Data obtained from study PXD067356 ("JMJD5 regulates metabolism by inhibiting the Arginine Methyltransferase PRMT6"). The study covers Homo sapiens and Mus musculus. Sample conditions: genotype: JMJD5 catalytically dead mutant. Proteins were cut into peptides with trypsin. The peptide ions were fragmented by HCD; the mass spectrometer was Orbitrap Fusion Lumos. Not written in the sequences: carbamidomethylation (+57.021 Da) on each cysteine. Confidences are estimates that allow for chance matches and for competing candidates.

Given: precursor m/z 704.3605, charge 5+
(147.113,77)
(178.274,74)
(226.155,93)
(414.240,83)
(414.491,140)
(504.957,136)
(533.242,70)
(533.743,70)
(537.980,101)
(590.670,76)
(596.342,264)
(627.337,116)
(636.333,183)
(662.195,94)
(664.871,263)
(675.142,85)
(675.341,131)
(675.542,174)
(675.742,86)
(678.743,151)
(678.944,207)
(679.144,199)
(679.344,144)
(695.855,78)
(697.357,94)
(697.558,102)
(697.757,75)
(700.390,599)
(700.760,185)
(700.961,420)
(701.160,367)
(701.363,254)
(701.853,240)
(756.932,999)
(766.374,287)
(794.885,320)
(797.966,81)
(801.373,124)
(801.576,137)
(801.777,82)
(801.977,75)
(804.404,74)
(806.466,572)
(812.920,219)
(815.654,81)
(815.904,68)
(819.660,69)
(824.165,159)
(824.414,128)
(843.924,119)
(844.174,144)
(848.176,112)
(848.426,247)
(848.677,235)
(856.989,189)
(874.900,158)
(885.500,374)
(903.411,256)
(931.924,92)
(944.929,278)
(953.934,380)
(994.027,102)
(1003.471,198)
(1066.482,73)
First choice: KPPIQYVRCEMEGCGTVLAHPRYLQHHIK
ID confidence: 0.90
Other candidates: nothing close
Modified residues: only the fixed ones; Calculated monoisotopic mass: 3516.7693 Da; Explained intensity: 68%; Backbone bonds with an ion: 14 of 28; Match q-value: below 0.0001; Precursor neutral mass: 3516.766 Da; Order not shown by the fragments: P3-E10, P21-I28
Ion assignments: y1 = 147.113 | y9++ = 596.342 | y10++ = 664.871 | y11++ = 700.390 | y12++ = 756.932 | y12+++ = 504.957 | y13++ = 806.466 | y13+++ = 537.980 | y14++ = 856.989 | y15++ = 885.500 | y15+++ = 590.670 | y17++ = 994.027 | y28^5 = 678.743 | b2 = 226.155 | b10++ = 636.333 | b11++ = 701.853 | b12++ = 766.374 | b13++ = 794.885 | b14++ = 874.900 | b15++ = 903.411 | b16++ = 953.934 | b17++ = 1003.471 | b16-H2O++ = 944.929 | p-H2O^5 = 700.760 | p-NH3^5 = 700.961 | y28^5 isotope = 678.944 | y28^5 2nd isotope = 679.144 | y28^5 3rd isotope = 679.344 | p-NH3^5 isotope = 701.160 | p-NH3^5 2nd isotope = 701.363